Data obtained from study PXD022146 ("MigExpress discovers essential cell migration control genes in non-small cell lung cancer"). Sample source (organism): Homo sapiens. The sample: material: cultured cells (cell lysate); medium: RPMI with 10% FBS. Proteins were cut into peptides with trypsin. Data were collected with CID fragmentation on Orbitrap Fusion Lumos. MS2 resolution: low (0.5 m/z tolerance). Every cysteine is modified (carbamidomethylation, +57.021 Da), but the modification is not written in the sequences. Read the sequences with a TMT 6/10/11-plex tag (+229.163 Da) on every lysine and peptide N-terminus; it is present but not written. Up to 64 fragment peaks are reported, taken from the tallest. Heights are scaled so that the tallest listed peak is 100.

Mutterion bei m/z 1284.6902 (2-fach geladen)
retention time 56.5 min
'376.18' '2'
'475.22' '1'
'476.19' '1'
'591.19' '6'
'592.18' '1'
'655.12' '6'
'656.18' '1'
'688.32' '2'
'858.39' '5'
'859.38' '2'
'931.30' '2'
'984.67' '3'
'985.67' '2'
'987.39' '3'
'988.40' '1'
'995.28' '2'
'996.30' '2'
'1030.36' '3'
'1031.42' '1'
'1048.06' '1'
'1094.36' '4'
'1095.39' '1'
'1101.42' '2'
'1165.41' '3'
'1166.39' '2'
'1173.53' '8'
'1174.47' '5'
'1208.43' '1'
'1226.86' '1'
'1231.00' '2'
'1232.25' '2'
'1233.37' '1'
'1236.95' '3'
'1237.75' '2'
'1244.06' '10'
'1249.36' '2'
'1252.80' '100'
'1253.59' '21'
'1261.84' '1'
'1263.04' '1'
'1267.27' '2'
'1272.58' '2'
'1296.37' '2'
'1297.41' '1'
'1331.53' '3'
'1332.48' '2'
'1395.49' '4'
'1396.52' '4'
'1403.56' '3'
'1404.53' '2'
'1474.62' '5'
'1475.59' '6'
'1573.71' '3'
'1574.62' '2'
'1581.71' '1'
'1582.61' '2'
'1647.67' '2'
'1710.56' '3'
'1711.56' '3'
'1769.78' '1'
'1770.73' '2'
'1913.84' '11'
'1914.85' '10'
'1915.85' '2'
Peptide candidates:
1. YM(ox)N(deam)SGPVVAMVWEGLNVVK - 95%
Molecular formula: C111[13C]8H188N24[15N]2O32S2
Peak annotations:
b(3) 655.12
b(3)+i 656.18
y(4) 688.32
y(6) 858.39
y(6)+i 859.38
y(7) 987.39
y(7)+i 988.40
b(7) 995.28
b(8) 1094.36
b(8)+i 1095.39
b(9) 1165.41
b(9)+i 1166.39
y(8) 1173.53
y(8)+i 1174.47
y(9) 1272.58
b(11) 1395.49
b(11)+i 1396.52
y(10) 1403.56
y(10)+i 1404.53
y(11) 1474.62
y(11)+i 1475.59
y(12) 1573.71
y(12)+i 1574.62
b(13) 1710.56
b(13)+i 1711.56
y(16) 1913.84
y(16)+i 1914.85